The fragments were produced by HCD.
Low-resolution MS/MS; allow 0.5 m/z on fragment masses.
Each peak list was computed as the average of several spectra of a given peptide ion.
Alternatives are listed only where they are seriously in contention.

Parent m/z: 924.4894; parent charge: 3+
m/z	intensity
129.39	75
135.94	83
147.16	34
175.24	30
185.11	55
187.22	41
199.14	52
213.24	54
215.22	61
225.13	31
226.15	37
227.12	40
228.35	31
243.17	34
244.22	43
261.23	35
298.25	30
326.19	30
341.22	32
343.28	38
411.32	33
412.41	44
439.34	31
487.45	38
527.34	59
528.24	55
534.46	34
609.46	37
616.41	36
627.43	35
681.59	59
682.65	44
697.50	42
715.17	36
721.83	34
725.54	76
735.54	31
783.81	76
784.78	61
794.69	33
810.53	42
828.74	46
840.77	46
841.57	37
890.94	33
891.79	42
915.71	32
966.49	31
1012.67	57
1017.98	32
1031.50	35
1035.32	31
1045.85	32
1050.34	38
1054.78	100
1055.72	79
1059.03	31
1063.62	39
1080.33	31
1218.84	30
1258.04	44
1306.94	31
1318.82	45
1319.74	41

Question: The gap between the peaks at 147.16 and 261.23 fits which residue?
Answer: The distance between the peaks is 114.07, which fits the residue mass of asparagine (N), 114.04.

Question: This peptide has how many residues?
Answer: Length: 25 residues.

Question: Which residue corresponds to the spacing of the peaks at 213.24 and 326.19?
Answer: gap=112.95; residue=leucine or isoleucine (L/I); residue mass=113.08

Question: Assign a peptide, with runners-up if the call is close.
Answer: VILAANDMPSINDVTYPELVEIINK - 0.99

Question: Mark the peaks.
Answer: y1 147.16, b2 213.24, y2 261.23, a3 298.25, b3 326.19, y4 487.45, y5 616.41, b7 697.50, y7 828.74, b10 1012.67, y9 1054.78, y9 13C 1055.72, y11 1318.82, y11 13C 1319.74

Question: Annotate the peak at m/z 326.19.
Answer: The annotation at m/z 326.19 is b3, which stands for the first 3 residues (VIL), charge 1+.

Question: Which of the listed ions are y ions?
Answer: y1, y2, y4, y5, y7, y9 and y11.